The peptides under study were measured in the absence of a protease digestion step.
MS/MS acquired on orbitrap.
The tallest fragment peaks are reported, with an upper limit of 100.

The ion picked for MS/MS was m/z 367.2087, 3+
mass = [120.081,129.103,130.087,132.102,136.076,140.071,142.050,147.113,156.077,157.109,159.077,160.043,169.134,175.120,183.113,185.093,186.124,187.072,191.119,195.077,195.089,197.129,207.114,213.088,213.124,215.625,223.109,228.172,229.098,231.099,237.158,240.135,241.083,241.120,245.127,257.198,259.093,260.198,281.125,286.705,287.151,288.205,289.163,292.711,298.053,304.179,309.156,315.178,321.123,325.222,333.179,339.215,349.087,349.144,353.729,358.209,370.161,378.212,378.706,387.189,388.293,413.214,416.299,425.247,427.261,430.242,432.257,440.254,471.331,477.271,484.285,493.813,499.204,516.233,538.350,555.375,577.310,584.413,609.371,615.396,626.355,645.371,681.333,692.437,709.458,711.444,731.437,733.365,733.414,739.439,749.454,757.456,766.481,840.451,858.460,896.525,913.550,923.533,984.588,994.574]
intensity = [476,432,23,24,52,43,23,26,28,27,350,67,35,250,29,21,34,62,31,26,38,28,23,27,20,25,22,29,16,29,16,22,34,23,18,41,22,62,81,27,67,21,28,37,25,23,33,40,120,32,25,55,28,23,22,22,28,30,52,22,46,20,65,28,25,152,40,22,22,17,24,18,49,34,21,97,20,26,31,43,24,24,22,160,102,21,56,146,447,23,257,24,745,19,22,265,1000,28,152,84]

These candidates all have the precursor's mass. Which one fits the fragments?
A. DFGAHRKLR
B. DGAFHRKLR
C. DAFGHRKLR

C, DAFGHRKLR.

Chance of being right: 99%
Assignments: Imm-F at 120.081, y1-H2O at 157.109, a2 at 159.077, y1 at 175.120, b2 at 187.072, GH internal at 195.089, y4^2 at 286.705, y2 at 288.205, y3 at 416.299, y8-NH3^2 at 484.285, y4-NH3 at 555.375, y5-NH3 at 692.437, y5 at 709.458, y6-NH3 at 749.454, y6 at 766.481, y7-NH3 at 896.525, y7 at 913.550, y8 at 984.588